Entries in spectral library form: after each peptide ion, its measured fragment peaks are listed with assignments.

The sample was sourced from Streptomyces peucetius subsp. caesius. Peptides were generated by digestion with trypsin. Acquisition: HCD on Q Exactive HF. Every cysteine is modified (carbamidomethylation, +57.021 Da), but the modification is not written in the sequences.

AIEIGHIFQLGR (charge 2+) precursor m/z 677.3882
[157.134:10000] a2
[185.129:7920] b2
[927.518:6396] y8
[620.353:5879] y5
[733.436:3633] y6
[314.171:3447] b3
[110.072:3010] H immonium
[175.120:2130] y1
[870.492:2003] y7
[1040.604:1893] y9
[195.088:1816] GH internal
[1169.643:1797] y10
[120.081:1661] F immonium
[308.172:1608] IGH internal
[576.321:1555] y10-H2O(2+)
[215.139:1415] IE-CO internal
[197.128:1370]
[129.103:1326]
[232.141:1292] y2
[464.263:1261] y8(2+)
[435.752:1210] y7(2+)
[473.281:1159] y4
[345.225:1048] y3
[102.056:953] E immonium
[520.805:898] y9(2+)
[243.134:886] IE internal
[167.093:837] GH-CO internal
[251.150:833] HI internal
[223.156:789] HI-CO internal
[143.118:733] IG-CO internal
[136.076:729]
[242.149:670] QL internal
[844.484:660]
[1026.593:656]
[679.513:644]
[205.064:630]
[158.092:621] y1-NH3
[289.163:621]
[159.092:620]
[752.411:618]
[419.206:602]
[585.329:596] y10(2+)
[130.087:592]
[301.520:587]
[735.427:575]
[597.840:537]
[593.341:532]
[213.088:530]
[171.113:500] IG internal
[751.909:497]
[101.072:491] Q immonium
[597.348:462]
[169.133:451]
[532.286:434]
[371.193:417]
[696.381:409]
[129.066:404]
[391.212:392]
[290.161:383]
[660.368:381]
[437.215:375] EIGH internal
[178.062:372]
[674.379:363]
[906.509:356]
Confidence: 99%

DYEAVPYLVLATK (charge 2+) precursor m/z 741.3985
[251.103:10000] a2
[904.555:6963] y8
[279.098:5264] b2
[173.092:5137]
[408.141:4958] b3
[129.103:3650] y1-H2O
[374.208:3650] PYL internal
[479.178:3232] b4
[145.097:3130]
[136.076:2910] Y immonium
[201.088:2891]
[302.135:2866]
[175.120:2712]
[1307.711:2349]
[261.124:2308]
[1267.768:2283]
[473.278:2202] VPYL internal
[643.390:2047]
[171.113:1884]
[197.129:1848]
[169.134:1743]
[586.363:1703] PYLVL internal
[120.081:1608]
[312.155:1593]
[657.397:1583] PYLVLA internal
[432.284:1532] y4
[634.391:1418]
[385.172:1405]
[288.120:1279]
[143.118:1200]
[233.129:1195]
[185.165:1183]
[301.511:1174]
[1306.722:1174]
[243.135:1154]
[732.406:1101]
[1071.638:1093]
[110.072:1067]
[102.055:1054] E immonium
[147.113:1033] y1
[212.104:992]
[199.181:957]
[934.516:889]
[293.114:883]
[445.282:883]
[213.159:881]
[185.129:880]
[843.533:878]
[345.224:871]
[1074.651:869] y10
[215.139:844]
[487.296:843]
[183.150:840]
[199.107:814]
[784.420:812]
[299.063:811]
[130.087:792] y1-NH3
[201.122:792]
[531.352:788] y5
[155.081:780]
[1003.613:773] y9
[248.162:770] y2
[270.182:767]
[259.092:759]
Confidence: 99%

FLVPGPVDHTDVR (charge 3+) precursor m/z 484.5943
[120.081:10000] F immonium
[234.124:8169]
[274.187:7930] y2
[233.165:6318] a2
[261.160:4258] b2
[169.134:1818] VP-CO internal
[262.119:1763]
[627.324:1720] y5
[175.119:1487] y1
[223.107:1270]
[234.165:1246]
[143.118:1241]
[217.097:1191]
[409.187:1171]
[155.082:1166] PG internal
[546.776:1162] y10(2+)
[742.339:1070]
[469.740:1022] y8(2+)
[498.248:975] y9(2+)
[995.486:959] y9
[130.066:861]
[819.364:844]
[110.072:697] H immonium
[127.087:682] PG-CO internal
[175.087:619]
[770.459:617]
[380.160:615]
[665.288:594] PVDHTD internal
[350.150:576]
[201.124:569]
[466.229:531] PGPVD internal
[136.076:513]
[197.128:507] VP internal
[301.497:487]
[385.253:482]
[103.055:478]
[490.262:477] y4
[214.155:475]
[628.319:474]
[722.307:453]
[301.531:417]
[312.156:409] PVD internal
[391.177:374]
[323.207:364]
[354.142:362] DHT internal
[120.091:343]
[277.133:339]
[392.167:337]
[469.169:332] DHTD internal
[254.151:329] VPG internal
[226.154:326]
[157.133:314]
[295.146:309]
[417.264:309]
[801.358:296]
[245.093:295]
[257.162:286] y2-NH3
[171.113:285]
[246.157:282]
[157.986:281]
[158.094:279] y1-NH3
[416.259:271]
[320.654:252]
[414.272:234]
Confidence: 99%

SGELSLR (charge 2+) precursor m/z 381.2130
[375.235:10000] y3
[145.061:8931] b2
[86.097:8564] L/I immonium
[488.319:8149] y4
[60.045:8008] a1
[175.119:6904] y1
[102.055:5000] E immonium
[117.066:4888] a2
[72.081:3916]
[274.101:3430] b3
[70.066:3188]
[120.081:2852]
[84.045:2646] E-H2O immonium
[131.082:2583]
[187.144:2484]
[173.129:2465] LS-CO internal
[197.128:2461]
[617.361:2385] y5
[224.392:2333]
[147.113:2321]
[187.072:2272] GE internal
[674.379:1948] y6
[129.102:1865]
[74.061:1852]
[159.077:1816] GE-CO internal
[143.118:1725]
[288.203:1556] y2
[201.124:1338] LS internal
[207.113:1338]
[329.193:1321]
[89.072:1311]
[301.518:1276]
[84.082:1248]
[215.139:1219]
[110.072:1218]
[271.177:1181] y2-NH3
[130.086:1166]
[100.064:1124]
[158.092:1097] y1-NH3
[130.050:1072]
[246.110:1028] a3
[373.219:1020]
[141.066:1001]
[599.349:907] y5-H2O
[560.358:861]
[320.174:848]
[127.087:815]
[358.210:798] y3-NH3
[113.071:769]
[136.075:740]
[322.987:716]
[356.278:670]
[112.458:660]
[60.824:628]
[256.093:627] b3-H2O
[345.683:614]
[70.030:604]
[353.328:600]
[101.107:597]
[523.183:586]
[77.797:545]
[56.050:533]
Confidence: 99%

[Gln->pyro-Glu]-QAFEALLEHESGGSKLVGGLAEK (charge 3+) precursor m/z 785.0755
[277.118:10000] FE internal
[808.376:9287]
[530.224:8687] b5
[330.145:7837] b3
[459.187:7109] b4
[348.155:7026] AFE internal
[921.464:6626]
[1068.528:6592]
[574.319:6401] y6
[734.893:6055] y15(2+)
[673.391:4819] y7
[856.458:4666] y17(2+) isotope
[707.327:4561]
[302.150:3450] a3
[912.498:3362] y18(2+)
[855.956:3306] y17(2+)
[799.418:3071] y16(2+)
[948.519:3059] y19(2+) isotope
[1202.678:2766] y13
[547.301:2583]
[347.193:2529] y3
[258.144:2517] y2-H2O
[175.119:2396]
[276.157:2269] y2
[267.109:2235] EH internal
[948.010:2223] y19(2+)
[643.316:1903] b6
[790.402:1826] y16-H2O(2+)
[456.175:1562]
[1331.719:1534] y14
[1115.637:1477] y12
[233.166:1442]
[361.200:1345]
[460.269:1238] y4
[512.215:1217] b5-H2O
[666.360:1217] y14(2+)
[201.087:1216] EA internal
[380.193:1200] LEH internal
[509.237:1161] LEHE internal
[787.467:1107]
[484.213:1107]
[185.092:1077]
[517.296:1077] y5
[228.134:1073] GGL internal
[431.194:1069] a4
[244.094:1044]
[197.129:1022]
[622.302:1006]
[602.338:966]
[455.187:963]
[249.098:949] EH-H2O internal
[299.172:931] GGLA internal
[1013.535:927]
[261.161:914]
[1038.527:893]
[240.135:855]
[903.464:845]
[630.313:844]
[227.176:835] LL internal
[396.150:828] EHE internal
[249.125:823] FE-CO internal
[642.254:818]
[344.170:807]
[693.344:804]
Confidence: 99%

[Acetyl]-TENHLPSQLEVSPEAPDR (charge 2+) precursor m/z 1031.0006
[1424.701:10000] y13
[524.210:6523] b4
[637.294:2761] b5
[496.216:2581] a4
[1537.796:1366] y14
[175.119:925] y1
[224.517:897]
[458.236:760] y4
[1112.551:679] y10
[506.202:657] b4-H2O
[609.298:656] a5
[479.190:650]
[771.358:647] y7
[301.501:559]
[684.326:527] y6
[507.186:525] b4-NH3
[387.199:498] y3
[478.204:483]
[916.501:458]
[870.432:408] y8
[251.151:393] HL internal
[1425.313:392]
[158.295:392]
[592.269:348]
[1022.502:314] parent-NH3(2+)
[1327.660:297] y12
[244.092:285] EN internal
[1407.650:277] y13-NH3
[223.155:275] HL-CO internal
[285.096:266]
[1290.620:261] b11
[999.463:256] y9
[620.262:256] b5-NH3
[252.110:249] NH internal
[1150.921:247]
[375.151:224]
[149.517:210]
[234.959:209]
Confidence: 99%